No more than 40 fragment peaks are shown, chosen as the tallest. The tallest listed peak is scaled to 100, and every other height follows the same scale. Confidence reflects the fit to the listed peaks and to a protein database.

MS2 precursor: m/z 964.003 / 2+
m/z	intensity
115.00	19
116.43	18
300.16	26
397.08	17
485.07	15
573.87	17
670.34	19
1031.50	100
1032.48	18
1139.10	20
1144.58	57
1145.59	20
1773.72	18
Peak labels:
m/z 1031.50: y9
m/z 1144.58: y10
m/z 300.16: b3
m/z 670.34: b6
Proposed peptides:
1. VEALEQILPNEDKDVSK - probable
Mods: none
Intensity explained: 56%
Bond coverage: 4 of 16
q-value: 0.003
From protein: Dihydrolipoyl dehydrogenase (lpdA, A0A4P9CBA1)
Species: Eubacterium maltosivorans
Termini: one end was not made by the enzyme

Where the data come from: Species sampled: Eubacterium maltosivorans. Sample conditions: material: cells; medium: basal medium with 2.5 g/L peptone and 2.5 g/L yeast extract; time: late exponential phase. Proteolysis: trypsin. Setup: Orbitrap Exploris 480, HCD.